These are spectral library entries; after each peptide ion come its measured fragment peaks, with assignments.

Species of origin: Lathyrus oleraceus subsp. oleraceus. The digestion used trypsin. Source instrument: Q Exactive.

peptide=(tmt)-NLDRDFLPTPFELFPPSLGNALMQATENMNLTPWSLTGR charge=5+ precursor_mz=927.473
<peaks>
1674.863|1000 = b_12+
1787.952|388 = b_13+
816.435|344 = y_7+
1301.705|330 = b_9+
1545.825|219 = b_11+
1646.872|189 = a_12+
120.081|171 = imm. F
1935.027|163 = b_14+
1103.608|156 = b_7+
917.483|121 = y_8+
1283.702|119 = b_9-H2O+
1517.833|97 = a_11+
1907.030|91 = a_14+
374.171|78 = PFE internal
637.325|76
1257.678|70
1144.613|67 = y_10+
533.304|67 = y_5+
1759.958|67 = a_13+
253.247|62
1075.613|56 = a_7+
255.254|56
843.450|55 = b_5+
245.128|52 = PF internal
1398.758|50 = b_10+
750.413|50
230.170|49 = whole tag
257.261|48
1200.656|45 = b_8+
990.520|42 = b_6+
1354.734|40
284.136|40
572.324|38 = b_3+
1030.566|37 = y_9+
217.133|37 = PF-CO internal
333.187|36 = y_3+
282.144|35 = PPS internal
259.269|35
694.404|31
256.144|30
1079.547|30
881.458|29
719.383|29 = y_6+
1273.710|28 = a_9+
566.292|28 = PPSLGN internal
873.459|28
1389.693|27 = y_12+
894.982|26
1009.513|25
829.433|24
175.119|24 = y_1+
215.137|23 = LT internal
609.334|23
1619.792|23 = y_14+
1769.937|22 = b_13-H2O+
1086.582|22 = b_7-NH3+
799.418|22
1518.742|21 = y_13+
377.218|20
815.928|20
446.273|19 = y_4+
246.090|19 = NM internal
264.134|19 = PPS-H2O internal
260.106|19 = MQ internal
637.861|19
485.209|18
572.273|18 = PTPFE internal
395.229|17 = PPSL internal
452.251|17 = PPSLG internal
376.276|17
2646.962|16
315.177|15 = y_3-H2O+
973.498|15 = b_6-NH3+
371.171|14 = PWS internal
2711.340|14
159.092|14 = imm. W
722.420|14
167.081|14
1284.688|14 = b_9-NH3+
231.100|13
341.218|13
466.245|13
367.234|12
487.255|12 = b_6-NH3++
136.076|12
316.161|11 = y_3-NH3+
620.305|11
344.213|11 = b_1+
1949.914|11 = y_17+
433.296|11
356.192|11 = LGNA internal
155.082|11
899.474|11 = y_8-H2O+
894.814|11
345.140|11 = TEN internal
173.132|10
1276.649|10
2528.030|10
</peaks>
Estimated confidence: 99%

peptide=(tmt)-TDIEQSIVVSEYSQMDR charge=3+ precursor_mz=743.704
<peaks>
885.452|1000 = b_6-H2O+
688.372|778 = b_4+
903.462|579 = b_6+
446.245|542 = b_2+
559.329|510 = b_3+
816.431|333 = b_5+
1015.417|303 = y_8+
175.119|302 = y_1+
1114.486|252 = y_9+
799.341|232 = y_6+
1213.556|170 = y_10+
636.278|141 = y_5+
198.087|121 = QS-H2O internal
875.468|113 = a_6+
1016.545|103 = b_7+
253.248|98
660.377|97 = a_4+
998.537|97 = b_7-H2O+
136.076|94 = imm. Y
255.256|88
217.082|74 = SE internal
928.385|73 = y_7+
216.098|69 = QS internal
230.170|69 = whole tag
171.149|66 = VV-CO internal
788.435|64 = a_5+
257.259|61
158.093|53 = y_1-NH3+
181.061|48
259.268|47
705.400|44
404.160|43 = y_3-NH3+
531.333|42 = a_3+
309.119|41
199.072|38 = SE-H2O internal
240.098|35 = EQ-H2O internal
421.186|35 = y_3+
273.120|34 = y_2-NH3+
549.244|34 = y_4+
290.146|33 = y_2+
380.146|30 = SEY internal
173.129|29 = SI-CO internal
331.218|29 = b_1+
1115.619|29 = b_8+
379.161|29 = YSQ internal
189.087|27 = SE-CO internal
312.178|27
361.151|27 = YSQ-H2O internal
1086.531|27
112.087|26 = imm. R-NH3
408.718|25
1096.479|24 = y_9-H2O+
187.108|24 = VS internal
988.553|23 = a_7+
910.377|23 = y_7-H2O+
199.144|23 = VV internal
337.187|22
327.130|22
185.165|21
873.451|21
292.093|21
116.071|21
298.139|21
902.450|20
687.380|20
201.123|20 = SI internal
1400.516|20
971.538|19
268.165|18
180.077|18
303.223|18 = a_1+
471.314|17
110.071|17
532.219|17 = y_4-NH3+
120.081|17
251.102|17 = YS internal
353.203|16
265.118|15 = EY-CO internal
449.168|15
171.076|15
619.345|15
293.113|15 = EY internal
258.108|15 = EQ internal
167.081|15
868.433|15
850.407|14
173.150|14
772.408|14
782.318|14 = y_6-NH3+
600.354|14
213.088|14
374.259|14
376.277|14
829.456|14
242.149|13
459.219|13
212.103|13
310.103|13
223.071|12
241.082|12
</peaks>
Estimated confidence: 99%